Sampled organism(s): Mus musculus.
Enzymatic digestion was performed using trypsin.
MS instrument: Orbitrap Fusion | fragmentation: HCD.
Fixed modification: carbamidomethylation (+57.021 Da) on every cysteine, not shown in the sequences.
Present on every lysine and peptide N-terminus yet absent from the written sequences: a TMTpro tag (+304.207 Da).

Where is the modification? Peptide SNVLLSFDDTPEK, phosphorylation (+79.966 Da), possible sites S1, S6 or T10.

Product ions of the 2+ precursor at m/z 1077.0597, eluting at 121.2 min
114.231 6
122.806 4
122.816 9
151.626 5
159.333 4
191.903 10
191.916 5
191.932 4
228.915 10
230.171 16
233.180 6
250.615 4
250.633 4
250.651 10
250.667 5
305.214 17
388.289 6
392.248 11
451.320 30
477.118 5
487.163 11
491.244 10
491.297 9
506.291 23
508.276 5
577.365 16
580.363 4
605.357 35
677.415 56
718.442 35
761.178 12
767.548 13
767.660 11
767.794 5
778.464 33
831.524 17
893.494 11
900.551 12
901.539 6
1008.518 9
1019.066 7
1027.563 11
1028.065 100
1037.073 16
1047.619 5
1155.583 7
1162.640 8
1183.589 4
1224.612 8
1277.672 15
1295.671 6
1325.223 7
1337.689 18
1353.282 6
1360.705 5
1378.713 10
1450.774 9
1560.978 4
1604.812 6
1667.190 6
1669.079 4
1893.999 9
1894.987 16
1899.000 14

Compatible with y4 at 778.464, y5 at 893.494 and y6 at 1008.518: S6. Not compatible: T10. The ion evidence from b2 at 506.291, b3 at 605.357 and b4 at 718.442 matches a modified S6 and not a modification on S1. S6 is the site: SNVLLS[Phospho]FDDTPEK.

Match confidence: 99%
Ions assigned:
mz,ion
451.320,y1
580.363,y2
677.415,y3
778.464,y4
893.494,y5
1008.518,y6
1155.583,y7
392.248,b1
506.291,b2
605.357,b3
718.442,b4
831.524,b5
1224.612,y8-H3PO4
1337.689,y9-H3PO4
1450.774,y10-H3PO4
900.551,b6-H3PO4
1047.619,b7-H3PO4
1162.640,b8-H3PO4
1277.672,b9-H3PO4
1378.713,b10-H3PO4
1604.812,b12-H3PO4
577.365,a3
1028.065,precursor-H3PO4^2+
305.214,tag ion